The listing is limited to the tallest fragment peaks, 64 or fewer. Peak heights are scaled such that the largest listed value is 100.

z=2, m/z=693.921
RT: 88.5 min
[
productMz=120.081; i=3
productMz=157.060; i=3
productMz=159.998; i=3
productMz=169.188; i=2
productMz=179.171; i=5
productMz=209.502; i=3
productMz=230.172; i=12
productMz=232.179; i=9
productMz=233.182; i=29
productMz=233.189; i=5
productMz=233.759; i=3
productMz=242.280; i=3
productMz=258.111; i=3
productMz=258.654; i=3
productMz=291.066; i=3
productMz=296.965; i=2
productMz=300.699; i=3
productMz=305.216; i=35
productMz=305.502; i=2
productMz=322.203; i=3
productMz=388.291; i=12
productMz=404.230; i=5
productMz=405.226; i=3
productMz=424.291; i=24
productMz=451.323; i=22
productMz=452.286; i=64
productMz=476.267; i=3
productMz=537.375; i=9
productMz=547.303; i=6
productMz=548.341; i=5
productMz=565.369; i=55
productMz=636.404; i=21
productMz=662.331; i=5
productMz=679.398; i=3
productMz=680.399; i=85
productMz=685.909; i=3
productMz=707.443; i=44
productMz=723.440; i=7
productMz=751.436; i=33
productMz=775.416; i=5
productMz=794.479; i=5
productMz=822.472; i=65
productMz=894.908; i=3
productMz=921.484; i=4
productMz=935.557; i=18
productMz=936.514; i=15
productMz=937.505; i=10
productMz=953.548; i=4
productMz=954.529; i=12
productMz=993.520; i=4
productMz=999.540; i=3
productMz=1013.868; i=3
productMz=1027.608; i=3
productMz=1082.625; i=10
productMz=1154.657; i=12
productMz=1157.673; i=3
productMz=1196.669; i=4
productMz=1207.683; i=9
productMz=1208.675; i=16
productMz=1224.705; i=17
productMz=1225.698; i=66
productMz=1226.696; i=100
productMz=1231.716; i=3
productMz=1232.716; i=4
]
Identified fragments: y1 +K[TMTpro] 451.323, y3 +AN 636.404, y4 +A 707.443, y6 +ID 935.557, b1 +[TMTpro]-F 452.286, b2 +I 565.369, b3 +D 680.399, b4 +A 751.436, b5 +A 822.472, b6 +N 936.514, y2-NH3 548.341, a1 424.291, a2 537.375, a4 723.440, a5 794.479, int. DAA 258.111, F immonium 120.081, intact tag 305.216
Sequence: [TMTpro]-FIDAANK[TMTpro]
Chance of being right: 98%
Mods: a TMTpro tag on the N-terminus and a TMTpro tag on K7 | Explained intensity: 55% | Cleavages seen: 6 of 6 | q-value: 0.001 | Source protein: Ankyrin repeat and sterile alpha motif domain-containing protein 1B (Anks1b, Q8BIZ1) | Residues: 1115-1121 | Organism: Mus musculus | Neutral mass: 1385.827 Da

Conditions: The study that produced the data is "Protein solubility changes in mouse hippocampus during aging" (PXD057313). The biological source of the sample is Mus musculus. Sample conditions: run type: fraction series; material: hippocampus; fraction: 7. Enzymatic digestion was performed using trypsin. Measured on Orbitrap Exploris 480 (HCD).